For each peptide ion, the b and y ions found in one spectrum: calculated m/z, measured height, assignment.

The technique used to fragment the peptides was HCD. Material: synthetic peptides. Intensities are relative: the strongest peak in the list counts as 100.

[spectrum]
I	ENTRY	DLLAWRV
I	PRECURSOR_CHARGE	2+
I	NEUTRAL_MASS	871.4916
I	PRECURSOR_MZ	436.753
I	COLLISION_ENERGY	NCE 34
118.086 : 1 [y1]
229.118 : 50 [b2]
274.187 : 5 [y2]
322.698 : 3 [y5 2+]
342.202 : 7 [b3]
460.267 : 37 [y3]
531.304 : 100 [y4]
644.388 : 89 [y5]

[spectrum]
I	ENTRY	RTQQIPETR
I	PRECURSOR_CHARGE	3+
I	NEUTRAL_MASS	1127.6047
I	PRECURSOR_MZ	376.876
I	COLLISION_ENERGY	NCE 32
175.119 : 27 [y1]
193.611 : 5 [b3 2+]
251.635 : 13 [y4 2+]
257.640 : 2 [b4 2+]
258.156 : 14 [b2]
276.167 : 23 [y2]
386.215 : 35 [b3]
405.209 : 12 [y3]
502.262 : 100 [y4]
514.273 : 64 [b4]
627.357 : 2 [b5]

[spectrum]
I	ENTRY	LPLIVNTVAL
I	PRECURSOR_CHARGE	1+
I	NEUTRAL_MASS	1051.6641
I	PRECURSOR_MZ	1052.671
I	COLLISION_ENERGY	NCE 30
211.144 : 39 [b2]
302.207 : 1 [y3]
324.228 : 100 [b3]
437.312 : 45 [b4]
536.381 : 31 [b5]
650.424 : 15 [b6]
751.471 : 14 [b7]
850.540 : 6 [b8]
921.577 : 5 [b9]

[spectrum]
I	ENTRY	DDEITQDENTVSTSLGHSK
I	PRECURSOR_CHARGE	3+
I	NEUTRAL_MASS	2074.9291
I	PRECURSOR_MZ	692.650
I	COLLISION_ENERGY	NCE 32
147.113 : 5 [y1]
231.061 : 77 [b2]
234.145 : 9 [y2]
360.104 : 98 [b3]
371.204 : 11 [y3]
408.714 : 5 [y8 2+]
428.225 : 21 [y4]
473.188 : 9 [b4]
541.309 : 9 [y5]
565.794 : 3 [y11 2+]
574.235 : 6 [b5]
628.341 : 22 [y6]
687.828 : 5 [y13 2+]
729.389 : 19 [y7]
751.858 : 5 [y14 2+]
802.382 : 35 [y15 2+]
816.421 : 100 [y8]
858.924 : 11 [y16 2+]
915.489 : 31 [y9]
923.445 : 3 [y17 2+]
1016.537 : 20 [y10]
1130.580 : 19 [y11]
1161.454 : 2 [b10]
1259.623 : 11 [y12]
1374.650 : 27 [y13]

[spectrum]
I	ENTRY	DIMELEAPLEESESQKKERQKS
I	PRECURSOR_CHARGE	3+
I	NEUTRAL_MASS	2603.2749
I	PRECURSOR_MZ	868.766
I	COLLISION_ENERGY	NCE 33
229.118 : 56 [b2]
234.145 : 3 [y2]
360.159 : 25 [b3]
362.203 : 1 [y3]
489.201 : 28 [b4]
518.305 : 10 [y4]
559.817 : 1 [y9 2+]
602.285 : 5 [b5]
647.347 : 10 [y5]
667.855 : 4 [y11 2+]
731.328 : 2 [b6]
732.376 : 7 [y12 2+]
775.442 : 12 [y6]
796.897 : 10 [y13 2+]
802.365 : 2 [b7]
853.439 : 6 [y14 2+]
901.966 : 100 [y15 2+]
903.537 : 9 [y7]
937.484 : 54 [y16 2+]
1002.006 : 37 [y17 2+]
1031.596 : 3 [y8]
1058.548 : 35 [y18 2+]
1118.628 : 10 [y9]
1123.069 : 18 [y19 2+]
1188.589 : 11 [y20 2+]
1247.670 : 3 [y10]
1334.702 : 5 [y11]
1463.745 : 1 [y12]

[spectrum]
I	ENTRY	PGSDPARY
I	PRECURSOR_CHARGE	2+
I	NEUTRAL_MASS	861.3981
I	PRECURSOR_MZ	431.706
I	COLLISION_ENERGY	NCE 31
155.081 : 15 [b2]
242.114 : 7 [b3]
253.640 : 2 [y4 2+]
338.182 : 2 [y2]
357.140 : 15 [b4]
506.272 : 100 [y4]
621.299 : 5 [y5]
708.331 : 12 [y6]
765.353 : 61 [y7]

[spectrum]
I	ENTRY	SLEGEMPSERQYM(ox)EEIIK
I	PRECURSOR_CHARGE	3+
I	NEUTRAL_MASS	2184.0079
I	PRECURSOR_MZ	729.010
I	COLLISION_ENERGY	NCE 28
147.113 : 11 [y1]
201.123 : 51 [b2]
260.197 : 12 [y2]
330.166 : 7 [b3]
373.281 : 4 [y3]
387.187 : 3 [b4]
502.324 : 3 [y4]
516.230 : 3 [b5]
613.316 : 1 [y9 2+]
647.271 : 1 [b6]
721.353 : 4 [y11 2+]
769.880 : 69 [y12 2+]
835.400 : 32 [y13 2+]
899.921 : 9 [y14 2+]
928.432 : 74 [y15 2+]
992.953 : 100 [y16 2+]
1069.523 : 1 [y8]

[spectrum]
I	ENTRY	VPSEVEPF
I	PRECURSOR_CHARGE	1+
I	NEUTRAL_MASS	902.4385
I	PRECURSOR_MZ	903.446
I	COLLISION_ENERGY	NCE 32
166.086 : 16 [y1]
197.128 : 14 [b2]
263.139 : 47 [y2]
284.160 : 13 [b3]
413.203 : 100 [b4]
512.271 : 39 [b5]
641.314 : 57 [b6]
804.377 : 8 [y7]